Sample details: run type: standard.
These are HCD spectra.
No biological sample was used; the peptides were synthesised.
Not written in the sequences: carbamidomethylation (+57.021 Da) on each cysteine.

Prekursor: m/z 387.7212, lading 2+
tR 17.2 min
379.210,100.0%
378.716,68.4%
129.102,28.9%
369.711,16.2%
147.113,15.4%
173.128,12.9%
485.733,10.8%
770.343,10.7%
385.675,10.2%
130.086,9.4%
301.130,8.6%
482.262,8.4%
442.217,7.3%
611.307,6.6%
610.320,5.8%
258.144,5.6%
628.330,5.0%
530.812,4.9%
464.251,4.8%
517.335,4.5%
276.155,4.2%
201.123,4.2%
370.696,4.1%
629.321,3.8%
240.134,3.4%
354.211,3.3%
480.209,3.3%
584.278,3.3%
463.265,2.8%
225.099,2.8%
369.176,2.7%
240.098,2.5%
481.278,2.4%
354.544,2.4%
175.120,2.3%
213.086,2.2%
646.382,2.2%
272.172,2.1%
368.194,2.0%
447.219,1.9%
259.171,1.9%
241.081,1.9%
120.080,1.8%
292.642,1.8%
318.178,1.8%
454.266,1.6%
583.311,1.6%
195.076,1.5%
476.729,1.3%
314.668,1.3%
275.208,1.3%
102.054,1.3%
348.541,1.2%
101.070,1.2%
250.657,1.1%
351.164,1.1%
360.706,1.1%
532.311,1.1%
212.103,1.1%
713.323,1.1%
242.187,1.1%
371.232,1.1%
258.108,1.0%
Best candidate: QEKLEK, probability 90%
PTMs: none; Calculated mass: 773.4283 Da; Observed mass: 773.428 Da; Order not fixed by the main ion series: K3-L4
Fragment ions: y1+ = 147.113, y2+ = 276.155, y4+ = 517.335, y4++ = 259.171, y5+ = 646.382, b2+ = 258.108, b5+ = 628.330, b5++ = 314.668, y1-H2O+ = 129.102, y1-NH3+ = 130.086, y2-H2O+ = 258.144, y3-H2O+ = 371.232, y4-NH3++ = 250.657, b2-H2O+ = 240.098, b2-NH3+ = 241.081, b3-H2O+ = 368.194, b3-NH3+ = 369.176, b4-H2O+ = 481.278, b4-NH3+ = 482.262, b5-H2O+ = 610.320, b5-NH3+ = 611.307, a1+ = 101.070, parent-H2O++ = 378.716, parent-NH3++ = 379.210, int KL = 242.187, immonium E = 102.054